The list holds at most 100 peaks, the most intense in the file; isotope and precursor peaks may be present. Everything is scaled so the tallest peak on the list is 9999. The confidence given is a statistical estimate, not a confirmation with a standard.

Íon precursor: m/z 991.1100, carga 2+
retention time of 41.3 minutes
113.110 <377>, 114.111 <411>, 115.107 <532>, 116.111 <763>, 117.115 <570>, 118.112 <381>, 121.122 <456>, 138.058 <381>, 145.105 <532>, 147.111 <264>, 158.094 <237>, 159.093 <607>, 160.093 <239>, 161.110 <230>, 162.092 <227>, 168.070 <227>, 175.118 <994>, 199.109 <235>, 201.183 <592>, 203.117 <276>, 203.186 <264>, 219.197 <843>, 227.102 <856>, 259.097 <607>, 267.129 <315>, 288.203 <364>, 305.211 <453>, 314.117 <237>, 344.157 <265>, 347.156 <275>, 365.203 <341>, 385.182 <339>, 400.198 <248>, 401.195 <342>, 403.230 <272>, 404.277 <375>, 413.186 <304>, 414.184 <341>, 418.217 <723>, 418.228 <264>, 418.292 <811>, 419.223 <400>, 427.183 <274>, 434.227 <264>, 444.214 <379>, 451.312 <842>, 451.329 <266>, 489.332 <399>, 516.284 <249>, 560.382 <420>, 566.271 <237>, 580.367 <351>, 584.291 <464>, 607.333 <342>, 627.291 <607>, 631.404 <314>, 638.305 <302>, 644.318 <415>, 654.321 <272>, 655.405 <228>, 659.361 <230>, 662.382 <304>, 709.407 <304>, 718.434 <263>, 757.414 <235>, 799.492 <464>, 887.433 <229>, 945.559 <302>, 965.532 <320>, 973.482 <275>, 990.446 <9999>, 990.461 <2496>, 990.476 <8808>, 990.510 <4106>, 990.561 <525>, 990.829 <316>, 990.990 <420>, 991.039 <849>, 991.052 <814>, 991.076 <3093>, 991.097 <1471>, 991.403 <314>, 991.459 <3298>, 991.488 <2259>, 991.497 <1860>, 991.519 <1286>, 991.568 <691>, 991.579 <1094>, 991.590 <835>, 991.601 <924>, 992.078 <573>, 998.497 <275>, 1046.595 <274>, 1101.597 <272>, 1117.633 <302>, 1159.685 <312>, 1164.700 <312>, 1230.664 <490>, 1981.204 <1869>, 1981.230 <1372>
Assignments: 451.31: y1 +K[iTRAQ8plex]; 580.37: y2 +E; 709.41: y3 +E; 1164.70: y7; 418.29: b1 +[iTRAQ8plex]-L; 489.33: b2 +A; 560.38: b3 +A; 631.40: b4 +A; 718.43: b5 +S; 945.56: b7 +VQ; 1046.60: b8 +T; 1159.69: b9 +L; 799.49: b6-H2O; 305.21: tag ion; 113.11: reporter ion; 114.11: reporter ion; 115.11: reporter ion; 116.11: reporter ion; 117.12: reporter ion; 118.11: reporter ion; 121.12: reporter ion
Top hit: [iTRAQ8plex]-LAAASVQTLLEEK[iTRAQ8plex]
Reliability: 99%
Close rivals: -
Modified residues: an iTRAQ 8-plex tag on the N-terminus and an iTRAQ 8-plex tag on K13
Neutral mass: 1980.205 Da

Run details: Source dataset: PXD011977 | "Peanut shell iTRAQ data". The sample comes from Arachis hypogaea. Sample details: run type: fraction series; material: shell; extract: high-pH reversed-phase peptide fraction; itraq channels: mixed treatment conditions. Peptides were generated by digestion with trypsin. Spectrometer: TripleTOF 5600.